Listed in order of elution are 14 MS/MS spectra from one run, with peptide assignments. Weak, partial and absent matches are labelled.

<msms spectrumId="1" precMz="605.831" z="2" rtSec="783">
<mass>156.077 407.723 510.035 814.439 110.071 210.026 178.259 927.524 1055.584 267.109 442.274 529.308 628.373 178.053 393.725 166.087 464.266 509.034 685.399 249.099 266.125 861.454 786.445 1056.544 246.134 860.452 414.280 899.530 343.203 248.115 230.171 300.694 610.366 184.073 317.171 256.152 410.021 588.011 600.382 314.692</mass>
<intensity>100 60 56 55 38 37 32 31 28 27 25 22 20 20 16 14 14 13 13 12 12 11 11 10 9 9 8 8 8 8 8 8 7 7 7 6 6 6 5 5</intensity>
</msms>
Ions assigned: 110.071 = immonium H; 156.077 = y1; 266.125 = y2-H2O; 267.109 = y2-NH3; 343.203 = b4²⁺; 407.723 = b5²⁺; 414.280 = a1; 442.274 = b1; 464.266 = b6²⁺; 529.308 = b2; 600.382 = a3; 610.366 = b3-H2O; 628.373 = b3; 685.399 = b4; 786.445 = a5; 814.439 = b5; 899.530 = a6; 927.524 = b6; 1055.584 = b7
Sequence: [TMTpro]-HSVGELQH (confidence 0.99)
Protein: Carnitine O-palmitoyltransferase 2, mitochondrial (Cpt2, P52825); Position in protein: 523-530; Organism: Mus musculus; Precursor neutral mass: 1209.647 Da; Peptide ends: one end was not made by the enzyme; Order taken from the database: none

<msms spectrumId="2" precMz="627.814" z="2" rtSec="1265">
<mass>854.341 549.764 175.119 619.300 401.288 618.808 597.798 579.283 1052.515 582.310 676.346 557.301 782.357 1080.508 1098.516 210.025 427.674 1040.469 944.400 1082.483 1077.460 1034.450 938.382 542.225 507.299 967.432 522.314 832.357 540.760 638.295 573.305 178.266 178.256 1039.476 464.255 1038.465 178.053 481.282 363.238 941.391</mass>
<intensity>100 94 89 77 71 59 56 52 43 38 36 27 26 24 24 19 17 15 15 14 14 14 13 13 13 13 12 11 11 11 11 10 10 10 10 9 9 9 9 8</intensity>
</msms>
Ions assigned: 175.119 = y1; 401.288 = y3; 427.674 = b4²⁺; 540.760 = b6²⁺; 579.283 = b2; 618.808 = prec-H2O²⁺; 619.300 = prec-NH3²⁺; 676.346 = y5; 854.341 = b4; 967.432 = b5; 1052.515 = a6; 1080.508 = b6
Sequence: [TMTpro]-HDC[Carbamidomethyl]DLLR with a sodium ion in place of a proton (+21.982 Da) (unlocalised) (confidence 0.85) or other (confidence 0.15)
Precursor neutral mass: 1253.613 Da

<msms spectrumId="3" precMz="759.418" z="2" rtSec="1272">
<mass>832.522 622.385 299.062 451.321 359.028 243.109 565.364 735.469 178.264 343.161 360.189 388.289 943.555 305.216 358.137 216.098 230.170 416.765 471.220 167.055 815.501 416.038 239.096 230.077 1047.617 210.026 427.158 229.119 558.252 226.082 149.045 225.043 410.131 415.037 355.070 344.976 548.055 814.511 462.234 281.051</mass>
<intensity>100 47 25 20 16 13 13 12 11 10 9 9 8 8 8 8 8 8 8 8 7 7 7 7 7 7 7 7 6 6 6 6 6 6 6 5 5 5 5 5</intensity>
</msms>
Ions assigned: 216.098 = internal-QS; 229.119 = b2; 230.077 = internal-DN; 243.109 = internal-NQ; 305.216 = whole tag; 343.161 = b3; 358.137 = internal-DNQ; 416.765 = y5²⁺; 451.321 = y1; 471.220 = b4; 558.252 = b5; 565.364 = y2; 622.385 = y3; 735.469 = y4; 815.501 = y5-NH3; 832.522 = y5; 943.555 = y6-NH3; 1047.617 = y7
Sequence: IDNQSQPLGNK[TMTpro] (confidence 0.99)
Protein: Tropomodulin-1 (Tmod1, P49813); Position in protein: 287-297; Organism: Mus musculus; Precursor neutral mass: 1516.821 Da; Order taken from the database: I1-D2

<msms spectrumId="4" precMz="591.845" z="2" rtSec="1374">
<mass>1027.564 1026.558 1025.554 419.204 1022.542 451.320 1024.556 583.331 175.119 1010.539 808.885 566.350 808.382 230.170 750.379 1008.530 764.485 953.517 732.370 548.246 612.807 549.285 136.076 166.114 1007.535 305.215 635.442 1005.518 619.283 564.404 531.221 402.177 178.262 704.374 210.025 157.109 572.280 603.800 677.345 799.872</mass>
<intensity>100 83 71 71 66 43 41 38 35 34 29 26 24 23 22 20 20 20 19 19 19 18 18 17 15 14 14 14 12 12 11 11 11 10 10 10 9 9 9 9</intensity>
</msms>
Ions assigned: 305.215 = whole tag; 402.177 = b3-NH3; 419.204 = b3; 451.320 = y1; 531.221 = b4-NH3; 548.246 = b4; 564.404 = y2; 583.331 = prec-NH3²⁺; 619.283 = b5; 635.442 = y3; 704.374 = a6; 732.370 = b6; 764.485 = y4
Sequence: RFDEAIK[TMTpro] (confidence 0.95)
Protein: ATP-dependent 6-phosphofructokinase, muscle type (Pfkm, P47857); Position in protein: 366-372; Organism: Mus musculus; Precursor neutral mass: 1181.675 Da; Order taken from the database: R1-D3

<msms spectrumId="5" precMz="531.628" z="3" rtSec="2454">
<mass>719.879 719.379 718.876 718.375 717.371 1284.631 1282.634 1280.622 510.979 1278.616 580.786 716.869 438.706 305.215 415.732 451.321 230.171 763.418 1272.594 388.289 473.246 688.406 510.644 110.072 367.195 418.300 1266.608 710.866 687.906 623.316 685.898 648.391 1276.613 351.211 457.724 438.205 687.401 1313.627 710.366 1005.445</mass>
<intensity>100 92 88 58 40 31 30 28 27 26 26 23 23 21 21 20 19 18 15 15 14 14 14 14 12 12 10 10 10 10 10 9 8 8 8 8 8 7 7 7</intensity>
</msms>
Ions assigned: 305.215 = whole tag; 415.732 = y4²⁺; 418.300 = b1; 451.321 = y1; 473.246 = y5²⁺; 648.391 = b3; 763.418 = b4
Sequence: [TMTpro]-LTEDEVEK[TMTpro] plus a sodium ion in place of a proton (+21.982 Da), site not determined (confidence 0.40) or other (confidence 0.60)
Precursor neutral mass: 1591.862 Da

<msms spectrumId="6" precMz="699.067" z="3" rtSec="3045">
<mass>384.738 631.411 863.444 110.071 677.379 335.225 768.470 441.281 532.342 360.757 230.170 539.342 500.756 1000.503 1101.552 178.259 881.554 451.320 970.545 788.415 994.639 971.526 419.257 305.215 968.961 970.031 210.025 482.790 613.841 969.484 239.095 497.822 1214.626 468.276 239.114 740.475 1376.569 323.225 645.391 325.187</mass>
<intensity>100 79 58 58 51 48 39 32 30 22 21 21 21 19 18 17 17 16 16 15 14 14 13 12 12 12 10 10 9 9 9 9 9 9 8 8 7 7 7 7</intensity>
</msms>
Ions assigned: 110.071 = immonium H; 239.114 = internal-TH; 305.215 = whole tag; 384.738 = b4²⁺; 419.257 = b1; 441.281 = b5²⁺; 497.822 = b6²⁺; 500.756 = y6²⁺; 532.342 = b2; 539.342 = b7-H2O²⁺; 631.411 = b3; 645.391 = b9²⁺; 677.379 = y3; 740.475 = a4; 768.470 = b4; 788.415 = y4-H2O; 863.444 = y5; 881.554 = b5; 994.639 = b6; 1000.503 = y6; 1101.552 = y7; 1214.626 = y8
Sequence: [TMTpro]-NLVHIITHGEEK[TMTpro]D[Dehydrated] (confidence 0.45) or [TMTpro]-NLVHIITHGEE[Dehydrated]K[TMTpro]D (confidence 0.35) or [TMTpro]-NLVHIITHGE[Dehydrated]EK[TMTpro]D (confidence 0.05)
Localization is not certain.
Protein: Myosin regulatory light chain 2, ventricular/cardiac muscle isoform (Myl2, P51667); Position in protein: 154-166; Organism: Mus musculus; Precursor neutral mass: 2094.179 Da

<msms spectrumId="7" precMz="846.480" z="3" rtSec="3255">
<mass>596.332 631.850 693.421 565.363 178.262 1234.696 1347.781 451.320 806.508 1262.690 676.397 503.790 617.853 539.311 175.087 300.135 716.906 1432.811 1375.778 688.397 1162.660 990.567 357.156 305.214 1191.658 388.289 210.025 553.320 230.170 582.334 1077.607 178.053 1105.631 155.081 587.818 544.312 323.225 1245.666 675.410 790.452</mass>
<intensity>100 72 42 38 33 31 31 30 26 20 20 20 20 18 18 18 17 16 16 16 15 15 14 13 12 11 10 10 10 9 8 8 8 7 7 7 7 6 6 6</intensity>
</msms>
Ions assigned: 155.081 = internal-GP; 300.135 = internal-PW[Oxidation]; 305.214 = whole tag; 357.156 = internal-GPW[Oxidation]; 451.320 = y1; 503.790 = b6²⁺; 539.311 = b7²⁺; 553.320 = y6²⁺; 565.363 = y2; 587.818 = b8-NH3²⁺; 596.332 = b8²⁺; 631.850 = b9²⁺; 675.410 = y3-H2O; 676.397 = y3-NH3; 688.397 = b10²⁺; 693.421 = y3; 716.906 = b11²⁺; 790.452 = b4-NH3; 806.508 = y4; 1077.607 = b7; 1105.631 = y6; 1162.660 = y7; 1191.658 = b8; 1234.696 = a9; 1245.666 = b9-NH3; 1262.690 = b9; 1347.781 = a10; 1375.778 = b10; 1432.811 = b11
Sequence: [TMTpro]-RQFAAQANAIGPW[Oxidation]IQNK[TMTpro] (confidence 0.60) or [TMTpro]-RQFAAQANAIGP[Oxidation]WIQNK[TMTpro] (confidence 0.15) or other (confidence 0.25)
Localization is not certain.
Precursor neutral mass: 2536.418 Da

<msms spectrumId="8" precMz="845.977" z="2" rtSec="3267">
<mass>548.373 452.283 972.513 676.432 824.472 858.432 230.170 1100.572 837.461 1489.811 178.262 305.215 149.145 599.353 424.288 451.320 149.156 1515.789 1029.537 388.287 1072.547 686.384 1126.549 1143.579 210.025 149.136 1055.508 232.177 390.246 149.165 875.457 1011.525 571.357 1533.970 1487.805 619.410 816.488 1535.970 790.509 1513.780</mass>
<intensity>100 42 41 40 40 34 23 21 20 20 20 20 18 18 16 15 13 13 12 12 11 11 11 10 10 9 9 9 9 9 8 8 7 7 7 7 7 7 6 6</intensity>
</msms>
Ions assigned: 305.215 = whole tag; 424.288 = a1; 451.320 = y1; 452.283 = b1; 548.373 = y2; 571.357 = a2; 599.353 = b2; 619.410 = y3; 676.432 = y4; 686.384 = b3; 816.488 = y5-NH3; 837.461 = prec-NH3²⁺; 858.432 = b5; 1055.508 = b7-NH3; 1072.547 = b7; 1126.549 = b8-NH3; 1143.579 = b8
Sequence: [TMTpro]-FFSGDR[Deamidated]GAPK[TMTpro] (confidence 0.90)
Protein: Myelin basic protein (Mbp, P04370); Position in protein: 176-185; Organism: Mus musculus; Precursor neutral mass: 1689.939 Da; Order taken from the database: G4-D5

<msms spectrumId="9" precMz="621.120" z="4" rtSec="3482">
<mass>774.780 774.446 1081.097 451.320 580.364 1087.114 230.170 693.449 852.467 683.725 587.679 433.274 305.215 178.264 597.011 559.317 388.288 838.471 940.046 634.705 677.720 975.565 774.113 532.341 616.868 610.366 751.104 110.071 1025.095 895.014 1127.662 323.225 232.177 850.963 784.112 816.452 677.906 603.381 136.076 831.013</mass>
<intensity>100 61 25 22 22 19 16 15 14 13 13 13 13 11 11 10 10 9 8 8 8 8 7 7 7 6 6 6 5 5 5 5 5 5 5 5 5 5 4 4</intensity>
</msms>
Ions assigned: none
Sequence: no confident match
Precursor neutral mass: 2480.451 Da

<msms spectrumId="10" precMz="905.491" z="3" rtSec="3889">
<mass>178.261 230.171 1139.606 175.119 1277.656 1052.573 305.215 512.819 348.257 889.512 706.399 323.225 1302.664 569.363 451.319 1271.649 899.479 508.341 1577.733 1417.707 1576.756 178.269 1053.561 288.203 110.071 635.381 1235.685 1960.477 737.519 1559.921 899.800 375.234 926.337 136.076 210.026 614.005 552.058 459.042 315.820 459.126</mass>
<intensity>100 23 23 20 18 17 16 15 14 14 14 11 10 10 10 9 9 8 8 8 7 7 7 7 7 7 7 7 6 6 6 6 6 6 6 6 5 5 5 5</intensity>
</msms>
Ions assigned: 136.076 = immonium Y; 175.119 = y1; 288.203 = y2; 305.215 = whole tag; 375.234 = y3; 512.819 = b4²⁺; 569.363 = b5²⁺; 706.399 = b7²⁺; 737.519 = b1; 889.512 = y8; 899.479 = prec-NH3³⁺; 1052.573 = y9; 1139.606 = y10; 1302.664 = y11; 1576.756 = y13
Sequence: [TMTpro]-K[TMTpro]GTEIC[Carbamidomethyl]NYSYSSNILSIR with an M+1 precursor (confidence 0.99)
Protein: WD repeat domain phosphoinositide-interacting protein 1 (Wipi1, Q8R3E3); Position in protein: 90-107; Organism: Mus musculus; Precursor neutral mass: 2713.451 Da (M+1 peak); Order taken from the database: G2-E4, C6-N7, S11-L15

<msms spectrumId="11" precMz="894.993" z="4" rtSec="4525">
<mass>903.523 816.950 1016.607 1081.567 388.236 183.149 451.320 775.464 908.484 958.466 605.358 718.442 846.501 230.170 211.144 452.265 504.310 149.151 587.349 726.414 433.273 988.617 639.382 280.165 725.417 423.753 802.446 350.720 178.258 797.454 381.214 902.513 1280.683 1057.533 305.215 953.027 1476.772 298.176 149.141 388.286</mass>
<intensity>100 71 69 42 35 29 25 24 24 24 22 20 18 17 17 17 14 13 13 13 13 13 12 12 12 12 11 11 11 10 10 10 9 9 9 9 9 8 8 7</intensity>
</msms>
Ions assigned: 183.149 = internal-LP-CO; 211.144 = internal-LP; 280.165 = internal-PIS-H2O; 298.176 = internal-PIS; 305.215 = whole tag; 433.273 = b1; 451.320 = y1; 504.310 = b2; 587.349 = b3-H2O; 605.358 = b3; 639.382 = y3; 718.442 = b4; 726.414 = y4; 775.464 = b5; 797.454 = y5; 802.446 = y9²⁺; 846.501 = b6; 903.523 = b7; 953.027 = y12²⁺; 988.617 = a8; 1016.607 = b8; 1081.567 = y14²⁺; 1280.683 = y18²⁺
Sequence: [TMTpro]-QATLGAGLPISTPC[Carbamidomethyl]TTVN[Deamidated]K[TMTpro]VC[Carbamidomethyl]ASGMK[TMTpro] with an M+1 precursor (confidence 0.90)
Protein: Acetyl-CoA acetyltransferase, mitochondrial (Acat1, Q8QZT1); Position in protein: 103-128; Organism: Mus musculus; Precursor neutral mass: 3575.943 Da (M+1 peak); Order taken from the database: P9-T12, P13-C14, T15-V17, N18-C21, G24-M25

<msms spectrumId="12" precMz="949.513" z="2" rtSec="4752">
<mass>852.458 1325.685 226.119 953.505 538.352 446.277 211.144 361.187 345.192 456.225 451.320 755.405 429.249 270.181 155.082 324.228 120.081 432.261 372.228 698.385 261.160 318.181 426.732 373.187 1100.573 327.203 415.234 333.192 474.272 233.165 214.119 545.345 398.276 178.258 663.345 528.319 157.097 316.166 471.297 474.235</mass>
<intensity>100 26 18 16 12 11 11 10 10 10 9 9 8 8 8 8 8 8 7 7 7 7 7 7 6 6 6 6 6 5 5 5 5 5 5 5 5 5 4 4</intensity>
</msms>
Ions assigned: 120.081 = immonium F; 155.082 = internal-PG; 157.097 = b2; 226.119 = internal-PGA; 233.165 = internal-LF-CO; 261.160 = internal-LF; 270.181 = b3; 318.181 = internal-LFG; 373.187 = internal-PGAF; 446.277 = a5; 451.320 = y1; 474.235 = internal-PGAFT; 474.272 = b5; 538.352 = y2; 663.345 = y10²⁺; 698.385 = y3; 755.405 = y4; 852.458 = y5; 953.505 = y6; 1100.573 = y7; 1325.685 = y10
Sequence: GVLFGVPGAFTPGC[Carbamidomethyl]SK[TMTpro] (confidence 0.99)
Protein: Peroxiredoxin-5, mitochondrial (Prdx5, P99029); Position in protein: 83-98; Organism: Mus musculus; Precursor neutral mass: 1897.011 Da; Order taken from the database: G1-V2, F4-G5, P7-A9

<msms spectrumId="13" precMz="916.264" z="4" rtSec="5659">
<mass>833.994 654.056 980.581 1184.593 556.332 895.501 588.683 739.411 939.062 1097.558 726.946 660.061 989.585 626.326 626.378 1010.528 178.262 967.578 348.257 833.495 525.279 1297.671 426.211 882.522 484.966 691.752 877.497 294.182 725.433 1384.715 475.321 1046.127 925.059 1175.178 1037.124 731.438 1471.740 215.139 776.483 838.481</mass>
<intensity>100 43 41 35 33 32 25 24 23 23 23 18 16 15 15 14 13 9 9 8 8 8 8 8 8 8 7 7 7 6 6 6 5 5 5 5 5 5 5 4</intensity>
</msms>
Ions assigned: 215.139 = internal-LT; 426.211 = y4-NH3; 484.966 = b7³⁺; 525.279 = y5-NH3; 556.332 = b9³⁺; 588.683 = b10³⁺; 626.326 = y6-NH3; 626.378 = b11³⁺; 660.061 = b12³⁺; 725.433 = b14³⁺; 726.946 = b7²⁺; 739.411 = y7-NH3; 776.483 = b8²⁺; 833.994 = b9²⁺; 838.481 = y8-NH3; 882.522 = b10²⁺; 895.501 = y9-NH3; 939.062 = b11²⁺; 980.581 = b12-H2O²⁺; 989.585 = b12²⁺; 1010.528 = y10-NH3; 1037.124 = b13-H2O²⁺; 1046.127 = b13²⁺; 1097.558 = y11-NH3; 1184.593 = y12-NH3; 1297.671 = y13-NH3; 1384.715 = y14-NH3; 1471.740 = y15-NH3
Sequence: [TMTpro]-K[TMTpro]YRIPADVDPLTIT[Dehydrated]SSLSSDGVLTVNGPR (confidence 0.15) or [TMTpro]-K[TMTpro]YRIPADVDPLT[Dehydrated]ITSSLSSDGVLTVNGPR (confidence 0.15) or other (confidence 0.70)
Localization is not certain.
Precursor neutral mass: 3661.027 Da

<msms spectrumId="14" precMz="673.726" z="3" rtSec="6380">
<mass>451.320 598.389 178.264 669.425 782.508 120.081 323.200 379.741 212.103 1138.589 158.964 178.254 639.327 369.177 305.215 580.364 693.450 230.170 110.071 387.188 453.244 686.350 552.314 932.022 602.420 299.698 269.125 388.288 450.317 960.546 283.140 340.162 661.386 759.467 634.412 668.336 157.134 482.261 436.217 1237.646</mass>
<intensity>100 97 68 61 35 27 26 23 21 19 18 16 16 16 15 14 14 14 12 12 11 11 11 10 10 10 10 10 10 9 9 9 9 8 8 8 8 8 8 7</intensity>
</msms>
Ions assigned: 120.081 = immonium F; 212.103 = internal-PN; 269.125 = internal-GPN; 283.140 = internal-PNA; 299.698 = y2²⁺; 305.215 = whole tag; 340.162 = internal-GPNA; 369.177 = b4-H2O; 387.188 = b4; 451.320 = y1; 482.261 = b5-H2O; 598.389 = y2; 668.336 = b6-H2O; 669.425 = y3; 686.350 = b6; 782.508 = y4; 1138.589 = b11; 1237.646 = b12
Sequence: LDGTIWLGPNAVLAFK[TMTpro] (confidence 0.90)
Protein: L-2-hydroxyglutarate dehydrogenase, mitochondrial (L2hgdh, Q91YP0); Position in protein: 320-335; Organism: Mus musculus; Precursor neutral mass: 2018.156 Da; Order taken from the database: L1-T4, I5-W6, L7-A11

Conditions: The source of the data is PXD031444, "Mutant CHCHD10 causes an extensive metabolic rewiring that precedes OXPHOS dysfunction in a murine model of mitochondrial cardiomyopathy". The sample is from Mus musculus. The proteins were cleaved with trypsin. These are HCD spectra acquired on Orbitrap Fusion Lumos.